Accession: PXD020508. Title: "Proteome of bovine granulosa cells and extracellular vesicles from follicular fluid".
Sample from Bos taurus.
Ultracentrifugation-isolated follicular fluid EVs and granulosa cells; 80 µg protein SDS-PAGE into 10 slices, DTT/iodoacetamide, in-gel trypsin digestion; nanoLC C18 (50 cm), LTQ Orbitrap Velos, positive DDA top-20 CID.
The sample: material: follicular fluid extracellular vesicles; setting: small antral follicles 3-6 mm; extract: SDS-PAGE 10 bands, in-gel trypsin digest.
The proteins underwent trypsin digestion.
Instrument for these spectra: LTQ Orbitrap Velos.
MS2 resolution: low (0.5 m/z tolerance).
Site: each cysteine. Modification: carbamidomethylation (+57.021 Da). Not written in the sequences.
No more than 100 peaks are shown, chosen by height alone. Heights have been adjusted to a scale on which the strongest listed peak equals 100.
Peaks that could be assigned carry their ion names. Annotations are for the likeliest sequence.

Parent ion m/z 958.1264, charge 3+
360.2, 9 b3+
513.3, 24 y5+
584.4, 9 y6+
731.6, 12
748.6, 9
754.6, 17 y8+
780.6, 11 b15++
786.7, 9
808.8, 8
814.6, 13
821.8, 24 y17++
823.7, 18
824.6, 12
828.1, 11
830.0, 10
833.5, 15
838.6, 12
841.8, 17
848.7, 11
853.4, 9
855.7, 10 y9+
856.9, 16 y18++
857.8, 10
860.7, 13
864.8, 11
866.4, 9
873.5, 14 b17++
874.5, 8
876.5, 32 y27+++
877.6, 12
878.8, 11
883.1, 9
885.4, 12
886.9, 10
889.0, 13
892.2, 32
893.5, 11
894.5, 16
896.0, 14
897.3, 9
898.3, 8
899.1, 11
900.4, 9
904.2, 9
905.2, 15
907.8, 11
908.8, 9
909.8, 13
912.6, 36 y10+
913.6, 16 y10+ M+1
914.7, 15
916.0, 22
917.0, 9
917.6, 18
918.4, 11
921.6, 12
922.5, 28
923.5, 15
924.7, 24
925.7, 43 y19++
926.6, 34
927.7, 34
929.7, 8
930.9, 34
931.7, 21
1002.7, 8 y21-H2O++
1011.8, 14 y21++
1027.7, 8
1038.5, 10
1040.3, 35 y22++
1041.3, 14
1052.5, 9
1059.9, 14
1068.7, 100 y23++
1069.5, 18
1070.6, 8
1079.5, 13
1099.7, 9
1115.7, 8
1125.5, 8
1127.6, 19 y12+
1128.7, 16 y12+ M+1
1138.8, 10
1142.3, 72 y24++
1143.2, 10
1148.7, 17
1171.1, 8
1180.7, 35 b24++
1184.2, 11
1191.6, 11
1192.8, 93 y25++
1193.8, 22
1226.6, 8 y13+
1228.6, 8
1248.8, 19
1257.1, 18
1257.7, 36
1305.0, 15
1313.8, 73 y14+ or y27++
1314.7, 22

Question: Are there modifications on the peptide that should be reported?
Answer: Yes, list oxidation on M1.

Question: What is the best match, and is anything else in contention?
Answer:
1) M(+15.99)VLETFGGDGHARGDSVSQGTGLAPGSPR | 99%

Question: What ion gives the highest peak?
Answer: m/z 1068.7 = y23++; the last 23 residues (GGDGHARGDSVSQGTGLAPGSPR), charge 2+.